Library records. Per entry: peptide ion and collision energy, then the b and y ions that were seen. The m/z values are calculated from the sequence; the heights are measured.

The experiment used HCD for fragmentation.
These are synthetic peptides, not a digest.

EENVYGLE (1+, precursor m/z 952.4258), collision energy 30
    148.060	114 (y1)
    259.092	312 (b2)
    261.145	177 (y2)
    318.166	42 (y3)
    373.135	999 (b3)
    472.204	375 (b4)
    481.229	239 (y4)
    635.267	42 (b5)
    692.289	83 (b6)
    805.373	52 (b7)

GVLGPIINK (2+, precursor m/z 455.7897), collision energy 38
    147.113	250 (y1)
    157.097	579 (b2)
    261.156	999 (y2)
    270.181	90 (b3)
    292.692	430 (y5++)
    321.203	20 (y6++)
    327.203	40 (b4)
    374.240	809 (y3)
    424.255	30 (b5)
    487.324	230 (y4)
    584.377	370 (y5)
    641.398	749 (y6)
    754.482	280 (y7)

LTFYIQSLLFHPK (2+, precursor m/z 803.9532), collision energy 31
    147.113	62 (y1)
    215.139	291 (b2)
    244.166	697 (y2)
    362.207	270 (b3)
    381.224	500 (y3)
    485.279	42 (y8++)
    525.271	312 (b4)
    528.293	260 (y4)
    541.821	62 (y9++)
    623.353	83 (y10++)
    638.355	73 (b5)
    641.377	323 (y5)
    696.887	114 (y11++)
    747.411	42 (y12++)
    754.461	260 (y6)
    766.413	31 (b6)
    841.493	770 (y7)
    853.445	31 (b7)
    966.529	21 (b8)
    969.552	999 (y8)
    1082.636	843 (y9)
    1245.699	458 (y10)
    1363.741	42 (b11)
    1392.767	229 (y11)
    1493.815	21 (y12)

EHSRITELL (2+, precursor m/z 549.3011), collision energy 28
    132.102	380 (y1)
    245.186	450 (y2)
    267.109	370 (b2)
    312.167	10 (b5++)
    354.141	20 (b3)
    362.690	90 (b6++)
    374.229	30 (y3)
    427.212	999 (b7++)
    483.754	839 (b8++)
    484.780	290 (y8++)
    510.242	50 (b4)
    623.326	80 (b5)
    724.374	140 (b6)
    744.461	60 (y6)
    831.493	609 (y7)
    853.416	999 (b7)
    966.500	360 (b8)

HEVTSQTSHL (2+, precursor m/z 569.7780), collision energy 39
    267.109	999 (b2)
    269.161	699 (y2)
    356.193	220 (y3)
    366.177	260 (b3)
    457.241	160 (y4)
    467.225	100 (b4)
    504.231	30 (b9++)
    554.257	80 (b5)
    585.299	40 (y5)
    672.331	110 (y6)
    682.315	120 (b6)
    773.379	160 (y7)
    783.363	50 (b7)
    870.395	140 (b8)
    872.447	240 (y8)
    1001.490	150 (y9)

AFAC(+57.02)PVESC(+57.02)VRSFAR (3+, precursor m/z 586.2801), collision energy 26
    219.113	160 (b2)
    290.150	80 (b3)
    450.181	40 (b4)
    491.748	20 (y8++)
    556.269	20 (y9++)
    605.803	30 (y10++)
    654.330	999 (y11++)
    734.345	250 (y12++)
    769.864	460 (y13++)

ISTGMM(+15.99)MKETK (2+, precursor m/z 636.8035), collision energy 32
    147.113	280 (y1)
    201.123	370 (b2)
    248.160	599 (y2)
    359.193	90 (b4)
    377.203	120 (y3)
    457.711	140 (y7++)
    486.222	230 (y8++)
    505.298	110 (y4)
    536.745	879 (y9++)
    580.261	999 (y10++)
    636.339	649 (y5)
    783.374	460 (y6)
    914.414	160 (y7)
    971.436	509 (y8)
    1025.446	90 (b9)
    1072.484	440 (y9)
    1126.494	40 (b10)
    1159.516	440 (y10)

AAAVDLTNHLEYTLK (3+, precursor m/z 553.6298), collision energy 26
    143.081	340 (b2)
    147.113	60 (y1)
    214.119	170 (b3)
    260.197	30 (y2)
    313.187	40 (b4)
    361.245	20 (y3)
    452.250	10 (y7++)
    509.272	30 (y8++)
    524.308	30 (y4)
    559.796	80 (y9++)
    616.338	150 (y10++)
    653.350	30 (y5)
    673.851	729 (y11++)
    723.385	480 (y12++)
    758.904	999 (y13++)
    766.435	40 (y6)
    794.422	180 (y14++)
    903.493	40 (y7)
    1017.536	40 (y8)
    1118.584	40 (y9)
    1346.695	10 (y11)

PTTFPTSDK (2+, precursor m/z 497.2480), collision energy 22
    147.113	60 (y1)
    199.108	420 (b2)
    262.140	10 (y2)
    300.155	80 (b3)
    349.172	20 (y3)
    447.224	100 (b4)
    450.219	10 (y4)
    547.272	480 (y5)
    694.341	250 (y6)
    795.388	999 (y7)
    847.383	80 (b8)
    896.436	559 (y8)